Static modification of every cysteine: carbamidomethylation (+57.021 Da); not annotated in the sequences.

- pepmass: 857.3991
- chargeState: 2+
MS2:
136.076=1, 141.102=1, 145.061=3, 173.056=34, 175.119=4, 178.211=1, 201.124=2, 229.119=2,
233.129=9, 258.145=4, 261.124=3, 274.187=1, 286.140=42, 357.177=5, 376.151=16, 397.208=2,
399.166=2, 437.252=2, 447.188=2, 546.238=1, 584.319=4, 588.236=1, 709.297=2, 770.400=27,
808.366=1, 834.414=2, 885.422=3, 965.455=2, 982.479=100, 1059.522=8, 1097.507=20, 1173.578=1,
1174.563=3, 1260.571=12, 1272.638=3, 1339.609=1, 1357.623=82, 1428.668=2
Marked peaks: 175.119 -> y1 | 274.187 -> y2 | 437.252 -> y3 | 584.319 -> y4 | 770.400 -> y5 | 885.422 -> y6 | 982.479 -> y7 | 1097.507 -> y8 | 1260.571 -> y9 | 1357.623 -> y10 | 1428.668 -> y11 | 173.056 -> b1 | 286.140 -> b2 | 357.177 -> b3 | 965.455 -> y7-NH3 | 1339.609 -> y10-H2O | 145.061 -> a1 | 258.145 -> a2 | 233.129 -> int. PY-CO | 261.124 -> int. PY | 376.151 -> int. PYD | 399.166 -> int. PDW | 447.188 -> int. APYD | 546.238 -> int. PDWF | 709.297 -> int. PDWFY | 808.366 -> int. PDWFYV | 136.076 -> Y immonium
Call: (carb)-ELAPYDPDWFYVR 90%
Chemical formula: C82H108N18O23; Calculated mass: 1712.7835 Da; Bond coverage: 12 of 12; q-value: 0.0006; Measured neutral mass: 1712.784 Da; Residues whose order the peaks leave open: none

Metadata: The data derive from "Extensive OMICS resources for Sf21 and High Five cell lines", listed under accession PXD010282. Species listed for the study: Spodoptera frugiperda and Trichoplusia ni. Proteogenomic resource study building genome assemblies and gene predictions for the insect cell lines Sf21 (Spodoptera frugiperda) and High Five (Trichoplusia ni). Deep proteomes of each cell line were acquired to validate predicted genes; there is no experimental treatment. Sample details: strain: High Five; material: cells; extract: tryptic peptides, high pH reversed-phase prefractionated; method: MaxQuant Andromeda peak list, HCD FTMS. The digest was prepared with trypsin. Where isotope peaks gave a fragment's charge, it was converted to its singly charged m/z.